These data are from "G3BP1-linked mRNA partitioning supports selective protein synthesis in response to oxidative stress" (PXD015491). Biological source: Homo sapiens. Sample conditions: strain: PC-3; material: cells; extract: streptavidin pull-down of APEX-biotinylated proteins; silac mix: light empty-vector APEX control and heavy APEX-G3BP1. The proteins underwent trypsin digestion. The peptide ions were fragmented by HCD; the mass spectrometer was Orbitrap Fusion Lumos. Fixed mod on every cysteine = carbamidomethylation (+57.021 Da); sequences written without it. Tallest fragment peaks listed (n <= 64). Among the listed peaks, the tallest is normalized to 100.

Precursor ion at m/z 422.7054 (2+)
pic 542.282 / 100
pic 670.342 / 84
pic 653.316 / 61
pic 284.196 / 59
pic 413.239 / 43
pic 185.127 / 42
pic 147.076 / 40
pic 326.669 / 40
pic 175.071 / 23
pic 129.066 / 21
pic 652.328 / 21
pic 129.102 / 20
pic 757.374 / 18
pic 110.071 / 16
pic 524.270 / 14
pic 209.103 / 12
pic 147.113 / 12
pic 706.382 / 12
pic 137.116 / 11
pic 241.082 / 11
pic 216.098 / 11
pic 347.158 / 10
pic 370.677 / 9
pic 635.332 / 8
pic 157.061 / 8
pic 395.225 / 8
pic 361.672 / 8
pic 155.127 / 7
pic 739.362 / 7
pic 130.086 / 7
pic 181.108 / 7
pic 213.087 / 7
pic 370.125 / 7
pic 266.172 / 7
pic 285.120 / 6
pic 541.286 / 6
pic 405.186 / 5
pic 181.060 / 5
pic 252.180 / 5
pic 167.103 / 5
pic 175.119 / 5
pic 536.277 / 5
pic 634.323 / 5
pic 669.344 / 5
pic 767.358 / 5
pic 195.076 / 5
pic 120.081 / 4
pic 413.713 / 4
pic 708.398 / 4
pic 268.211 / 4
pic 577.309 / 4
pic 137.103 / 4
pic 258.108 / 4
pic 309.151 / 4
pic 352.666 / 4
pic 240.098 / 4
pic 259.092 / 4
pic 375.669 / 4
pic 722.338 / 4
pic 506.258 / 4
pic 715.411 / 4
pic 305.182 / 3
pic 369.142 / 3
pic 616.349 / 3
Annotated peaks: 147.08 [a2]; 157.06 [b2-H2O]; 175.07 [b2]; 185.13 [y1]; 216.10 [int SQ]; 240.10 [int QE-H2O]; 241.08 [int EE-H2O]; 258.11 [int QE]; 259.09 [int EE]; 284.20 [y2]; 285.12 [b3-H2O]; 326.67 [y5-H2O 2+]; 370.68 [y6-NH3 2+]; 395.23 [y3-H2O]; 413.24 [y3]; 524.27 [y4-H2O]; 542.28 [y4]; 652.33 [y5-H2O]; 653.32 [y5-NH3]; 670.34 [y5]; 739.36 [y6-H2O]; 757.37 [y6]
Peptide matches:
- SSQEEVR[Label:13C(6)15N(4)] [0.99]
Molecular formula: C26[13C]6H55N7[15N]4O15
Calculated mass: 843.3962 Da
Mass error: +0.1 ppm
Share of listed intensity explained: 68%
Cleavages seen: 6 of 6
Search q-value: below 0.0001
Protein: Heterogeneous nuclear ribonucleoprotein F (HNRNPF, P52597)
Species: Homo sapiens
Order not fixed by the main ion series: none